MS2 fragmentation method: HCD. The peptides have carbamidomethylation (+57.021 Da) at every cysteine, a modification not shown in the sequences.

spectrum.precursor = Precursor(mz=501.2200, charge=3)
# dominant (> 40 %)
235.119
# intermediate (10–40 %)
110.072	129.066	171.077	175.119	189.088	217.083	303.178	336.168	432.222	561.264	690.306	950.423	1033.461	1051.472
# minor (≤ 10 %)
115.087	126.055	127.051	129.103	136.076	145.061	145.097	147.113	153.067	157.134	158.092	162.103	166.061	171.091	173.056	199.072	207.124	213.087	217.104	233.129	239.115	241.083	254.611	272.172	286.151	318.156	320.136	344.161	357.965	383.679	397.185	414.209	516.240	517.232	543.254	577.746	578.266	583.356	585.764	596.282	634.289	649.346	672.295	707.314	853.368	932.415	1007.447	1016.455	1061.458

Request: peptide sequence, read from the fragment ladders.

The precursor, m/z 501.2200 with charge state 3+, has neutral mass 1500.638 Da.

y ladder, starting at 19.018 for water plus a proton, read from the C-terminus:
y1 175.119: +156.101 = R
y2 303.178: +128.059 = Q
y3 432.222: +129.044 = E
y4 561.264: +129.042 = E
y5 690.306: +129.042 = E
y6 853.368: +163.062 = Y
y7 950.423: +97.055 = P
y8 1051.472: +101.049 = T
Delta (MH+ - last y): 450.17 = an unassigned stretch

These steps get as far as {450.17}TPYEEEQR, leaving the gaps open.

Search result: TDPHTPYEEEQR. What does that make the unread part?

The gap of 450.17 is TDPH, calculated 450.186.
The peptide's calculated mass is 1500.648 Da.

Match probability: 90%
Labelled peaks: int. PH = 235.119 | y7 = 950.423 | y2 = 303.178 | y4 = 561.264 | b2 = 217.083 | a2 = 189.088 | y5 = 690.306 | y3 = 432.222 | y1 = 175.119 | y8-H2O = 1033.461 | y8 = 1051.472 | immonium H = 110.072 | int. PHT = 336.168 | immonium Y = 136.076 | y9-H2O++ = 585.764 | y5-H2O = 672.295 | int. HT = 239.115 | y10-H2O++ = 634.289 | y2-NH3 = 286.151 | y6 = 853.368 | y4-H2O = 543.254 | int. PH-CO = 207.124 | int. PHT-H2O = 318.156 | y8-H2O++ = 517.232 | y3-H2O = 414.209 | int. PHTPY = 596.282 | y7-H2O = 932.415 | b2-H2O = 199.072 | y1-NH3 = 158.092 | int. DP = 213.087